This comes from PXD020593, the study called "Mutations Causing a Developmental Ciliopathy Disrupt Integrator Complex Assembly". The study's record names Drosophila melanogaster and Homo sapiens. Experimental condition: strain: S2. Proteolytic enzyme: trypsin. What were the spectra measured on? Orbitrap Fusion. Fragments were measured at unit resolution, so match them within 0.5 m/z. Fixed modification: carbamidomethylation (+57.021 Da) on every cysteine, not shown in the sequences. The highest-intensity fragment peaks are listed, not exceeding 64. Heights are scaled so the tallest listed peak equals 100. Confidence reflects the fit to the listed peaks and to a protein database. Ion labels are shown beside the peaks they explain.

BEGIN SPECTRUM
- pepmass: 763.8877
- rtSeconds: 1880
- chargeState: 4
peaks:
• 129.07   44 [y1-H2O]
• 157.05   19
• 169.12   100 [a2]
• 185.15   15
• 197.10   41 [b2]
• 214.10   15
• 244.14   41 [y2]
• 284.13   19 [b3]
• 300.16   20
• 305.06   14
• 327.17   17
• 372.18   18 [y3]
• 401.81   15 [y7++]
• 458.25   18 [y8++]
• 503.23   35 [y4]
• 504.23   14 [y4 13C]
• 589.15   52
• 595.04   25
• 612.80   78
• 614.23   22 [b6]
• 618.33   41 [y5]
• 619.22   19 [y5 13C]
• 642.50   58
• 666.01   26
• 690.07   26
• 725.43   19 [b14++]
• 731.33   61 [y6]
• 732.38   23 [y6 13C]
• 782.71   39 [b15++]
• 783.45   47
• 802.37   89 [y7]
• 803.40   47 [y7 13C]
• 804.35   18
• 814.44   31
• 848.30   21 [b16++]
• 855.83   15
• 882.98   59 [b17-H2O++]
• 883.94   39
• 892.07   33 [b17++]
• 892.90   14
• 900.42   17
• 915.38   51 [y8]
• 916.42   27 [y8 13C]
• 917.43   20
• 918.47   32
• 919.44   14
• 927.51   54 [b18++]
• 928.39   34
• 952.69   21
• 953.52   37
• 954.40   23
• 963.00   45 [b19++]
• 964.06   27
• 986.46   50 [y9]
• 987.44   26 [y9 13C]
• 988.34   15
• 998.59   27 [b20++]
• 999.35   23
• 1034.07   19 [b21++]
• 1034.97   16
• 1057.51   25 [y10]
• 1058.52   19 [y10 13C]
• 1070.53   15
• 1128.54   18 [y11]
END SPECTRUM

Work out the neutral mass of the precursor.
Take the m/z, subtract 1.00728, multiply what remains by 4, and you get 3051.522 Da.

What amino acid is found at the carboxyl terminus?
Lysine, i.e. K.

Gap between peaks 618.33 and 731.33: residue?
The residue matching the gap of 113.00 is leucine or isoleucine (L/I), residue mass 113.08.

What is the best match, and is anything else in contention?
PVSGCLPTATHSLQDMSAAAAAIALDMKPK
Chance of being right: 0.99

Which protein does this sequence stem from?
Mesoderm-expressed 2, isoform B (Mes2, Q9VNP3, Drosophila melanogaster), residues 3 to 32.